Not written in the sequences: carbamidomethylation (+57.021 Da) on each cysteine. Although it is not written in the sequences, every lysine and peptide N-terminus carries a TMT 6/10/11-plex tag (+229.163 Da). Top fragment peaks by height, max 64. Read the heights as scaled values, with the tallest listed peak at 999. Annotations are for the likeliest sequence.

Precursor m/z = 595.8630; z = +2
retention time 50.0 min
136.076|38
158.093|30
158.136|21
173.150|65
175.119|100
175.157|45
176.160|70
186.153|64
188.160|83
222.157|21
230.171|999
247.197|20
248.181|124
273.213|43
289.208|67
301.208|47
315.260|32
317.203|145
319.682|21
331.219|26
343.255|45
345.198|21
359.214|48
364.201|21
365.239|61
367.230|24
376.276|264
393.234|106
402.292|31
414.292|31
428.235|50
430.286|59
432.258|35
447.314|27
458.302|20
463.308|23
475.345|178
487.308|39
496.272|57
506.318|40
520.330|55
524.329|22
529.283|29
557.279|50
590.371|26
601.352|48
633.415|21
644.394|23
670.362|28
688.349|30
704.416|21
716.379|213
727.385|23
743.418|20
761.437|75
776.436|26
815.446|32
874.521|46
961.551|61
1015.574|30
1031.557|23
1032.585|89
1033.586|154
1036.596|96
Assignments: 376.276 is y1 +K | 475.345 is y2 +V | 590.371 is y3 +D | 704.416 is y4 +N | 761.437 is y5 +G | 874.521 is y6 +L | 317.203 is b1 +S | 430.286 is b2 +L | 487.308 is b3 +G | 601.352 is b4 +N | 716.379 is b5 +D | 815.446 is b6 +V | 289.208 is a1 | 402.292 is a2 | 230.171 is tag ion
Putative peptide: SLGNDVK (confident, 99%)
Calculated mass: 1189.7072 Da | Error: +3.5 ppm | Explained intensity: 50% | Bonds covered: 6 of 6 | Observed mass: 1189.711 Da | Order not fixed by the main ion series: none

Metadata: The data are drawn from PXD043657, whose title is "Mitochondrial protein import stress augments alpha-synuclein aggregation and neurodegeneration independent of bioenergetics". The sample derives from Mus musculus. Experimental condition: material: spinal cord, Triton X-100 insoluble fraction; extract: 0.5% Triton X-100 insoluble fraction. Digestion of the proteins employed trypsin. Instrument for these spectra: Orbitrap Fusion Lumos.